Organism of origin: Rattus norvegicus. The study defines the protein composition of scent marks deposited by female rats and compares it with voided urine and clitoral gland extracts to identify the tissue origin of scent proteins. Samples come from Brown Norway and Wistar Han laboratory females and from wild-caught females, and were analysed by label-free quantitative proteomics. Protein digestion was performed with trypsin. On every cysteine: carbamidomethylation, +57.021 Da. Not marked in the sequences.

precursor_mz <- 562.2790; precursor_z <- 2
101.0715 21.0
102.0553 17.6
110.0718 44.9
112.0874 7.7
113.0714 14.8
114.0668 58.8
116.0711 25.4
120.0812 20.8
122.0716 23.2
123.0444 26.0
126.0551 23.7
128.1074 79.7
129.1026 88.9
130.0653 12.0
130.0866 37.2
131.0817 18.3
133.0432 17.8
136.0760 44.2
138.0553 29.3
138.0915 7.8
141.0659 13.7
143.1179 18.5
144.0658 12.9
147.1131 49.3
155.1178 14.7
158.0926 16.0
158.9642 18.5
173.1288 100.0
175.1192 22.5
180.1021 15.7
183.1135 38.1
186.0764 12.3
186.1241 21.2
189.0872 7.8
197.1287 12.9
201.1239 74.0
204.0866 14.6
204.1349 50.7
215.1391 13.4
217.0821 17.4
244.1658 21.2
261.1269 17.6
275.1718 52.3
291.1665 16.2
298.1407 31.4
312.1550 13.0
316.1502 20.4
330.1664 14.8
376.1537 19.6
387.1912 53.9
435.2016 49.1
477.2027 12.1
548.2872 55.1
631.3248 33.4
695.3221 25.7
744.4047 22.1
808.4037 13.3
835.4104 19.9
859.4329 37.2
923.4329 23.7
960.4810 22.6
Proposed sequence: VTDLM[Oxidation]LCAGK
How sure: confident, 99%
Not ruled out: nothing close
Modified residues: oxidation on M5; Intensity explained: 53%; Backbone bonds with an ion: 8 of 9; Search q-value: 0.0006; Measured neutral mass: 1122.543 Da; Order not fixed by the main ion series: V1-T2
Identified fragments: a2+ 173.1288, y1-H2O+ 129.1026, b2+ 201.1239, y5+ 548.2872, y3+ 275.1718, y2+ 204.1349, y1+ 147.1131, y4+ 435.2016, b2-H2O+ 183.1135, y8-CH4SO+ 859.4329, y1-NH3+ 130.0866, y6-CH4SO+ 631.3248, b3-H2O+ 298.1407, y6+ 695.3221, y8+ 923.4329, y9-CH4SO+ 960.4810, y7-CH4SO+ 744.4047, y2-H2O+ 186.1241, b3+ 316.1502, internal-DLM[Oxidation] 376.1537, Imm-C(cam) 133.0432, internal-TDL 330.1664, y7+ 808.4037, internal-TDL-H2O 312.1550, internal-TDLM[Oxidation] 477.2027